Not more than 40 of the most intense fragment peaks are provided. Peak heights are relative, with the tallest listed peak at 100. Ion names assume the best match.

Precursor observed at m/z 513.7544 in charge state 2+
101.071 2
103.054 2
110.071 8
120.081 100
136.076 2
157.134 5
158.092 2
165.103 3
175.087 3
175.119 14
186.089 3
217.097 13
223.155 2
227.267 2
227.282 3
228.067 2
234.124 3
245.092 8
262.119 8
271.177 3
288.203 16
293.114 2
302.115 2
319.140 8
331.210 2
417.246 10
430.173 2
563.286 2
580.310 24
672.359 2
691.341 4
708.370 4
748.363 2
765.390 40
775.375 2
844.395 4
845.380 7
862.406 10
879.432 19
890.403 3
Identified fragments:
- imm Q, 101.071
- imm F, 120.081
- imm Y, 136.076
- y1-NH3, 158.092
- y1, 175.119
- internal GQ, 186.089
- a2, 234.124
- b2-NH3, 245.092
- b2, 262.119
- y2-NH3, 271.177
- y2, 288.203
- internal YE, 293.114
- b3-NH3, 302.115
- b3, 319.140
- y3, 417.246
- b4-NH3, 430.173
- y4-NH3, 563.286
- y4, 580.310
- y5-NH3, 691.341
- y5, 708.370
- y6-NH3, 748.363
- y6, 765.390
- y7-NH3, 862.406
- y7, 879.432
Possible peptides:
* FNGQYELR: almost certain
Monoisotopic mass: 1025.4930 Da; Error: +1.2 ppm; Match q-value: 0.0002; Neutral mass: 1025.494 Da

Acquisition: Protease used: trypsin. The fragments were produced by HCD.